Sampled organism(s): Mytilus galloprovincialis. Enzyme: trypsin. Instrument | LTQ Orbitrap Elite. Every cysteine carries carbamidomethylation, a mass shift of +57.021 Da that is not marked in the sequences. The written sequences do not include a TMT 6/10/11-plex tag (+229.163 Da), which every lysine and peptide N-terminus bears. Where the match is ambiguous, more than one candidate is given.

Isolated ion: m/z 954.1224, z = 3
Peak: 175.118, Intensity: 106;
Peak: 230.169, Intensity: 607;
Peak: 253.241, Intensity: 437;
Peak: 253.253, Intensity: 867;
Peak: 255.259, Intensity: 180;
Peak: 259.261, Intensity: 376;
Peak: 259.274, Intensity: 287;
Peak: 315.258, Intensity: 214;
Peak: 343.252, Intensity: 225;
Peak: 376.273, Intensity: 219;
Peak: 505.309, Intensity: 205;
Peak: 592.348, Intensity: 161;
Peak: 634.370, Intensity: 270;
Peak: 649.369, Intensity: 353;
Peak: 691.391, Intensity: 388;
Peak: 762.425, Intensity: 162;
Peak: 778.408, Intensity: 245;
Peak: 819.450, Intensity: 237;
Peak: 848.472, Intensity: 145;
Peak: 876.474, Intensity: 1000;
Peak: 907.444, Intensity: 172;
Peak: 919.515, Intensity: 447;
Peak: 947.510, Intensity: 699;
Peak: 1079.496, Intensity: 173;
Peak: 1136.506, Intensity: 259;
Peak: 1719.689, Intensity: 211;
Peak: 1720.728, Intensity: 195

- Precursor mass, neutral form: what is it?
  2859.345 Da, i.e. (m/z − 1.00728) × 3.

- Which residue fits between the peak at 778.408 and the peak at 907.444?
  The spacing of 129.036 matches glutamate (E), whose residue mass is 129.043.

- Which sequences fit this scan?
  1) IYQGAGGAPPPGGEGGEGGDEEGSEK (prob. 0.99)

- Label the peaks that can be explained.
  376.273 → y1
505.309 → y2
592.348 → y3
649.369 → y4
778.408 → y5
907.444 → y6
1079.496 → y8
1136.506 → y9
343.252 → b1
634.370 → b3
691.391 → b4
762.425 → b5
819.450 → b6
876.474 → b7
947.510 → b8
315.258 → a1
848.472 → a7
919.515 → a8
230.169 → whole tag

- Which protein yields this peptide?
  Endoplasmic reticulum chaperone BIP (MGAL_10B043700, A0A8B6DZ82), residues 684 to 709.